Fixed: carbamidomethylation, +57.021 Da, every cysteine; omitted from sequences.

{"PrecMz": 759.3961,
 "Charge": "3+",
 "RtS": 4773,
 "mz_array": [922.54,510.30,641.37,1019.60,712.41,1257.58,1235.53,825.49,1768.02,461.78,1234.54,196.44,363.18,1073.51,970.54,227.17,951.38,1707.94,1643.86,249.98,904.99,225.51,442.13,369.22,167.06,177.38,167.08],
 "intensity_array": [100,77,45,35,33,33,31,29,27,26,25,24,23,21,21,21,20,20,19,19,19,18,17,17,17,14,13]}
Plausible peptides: {"GLLCGEKPSEDAPPLAPQQLR": "highly likely"}
Modified residues: only the fixed ones
Elemental formula: C98H162N28O32S
Calculated mass: 2275.1631 Da
Precursor mass error: +1.5 ppm
Share of listed intensity explained: 52%
Backbone bonds with an ion: 5 of 20
Protein: Exonuclease 3'-5' domain containing 3 (exd3, A0A671WCT5)
Organism: Sparus aurata
Observed mass: 2275.166 Da
Order not fixed by the main ion series: G1-A12, P17-R21
Peak labels: 641.37 [y(5)], 712.41 [y(6)], 825.49 [y(7)], 922.54 [y(8)], 461.78 [y(8)++], 1019.60 [y(9)], 510.30 [y(9)++], 1257.58 [b(12)], 227.17 [int. LL]

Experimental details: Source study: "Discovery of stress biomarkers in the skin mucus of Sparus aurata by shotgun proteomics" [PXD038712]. The material is from Sparus aurata. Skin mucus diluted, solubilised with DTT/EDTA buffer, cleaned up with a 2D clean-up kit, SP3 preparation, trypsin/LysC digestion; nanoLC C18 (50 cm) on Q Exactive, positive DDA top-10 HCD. Sample details: material: skin mucus; treatment: hypoxia. Cleaved with trypsin. The instrument used was Q Exactive.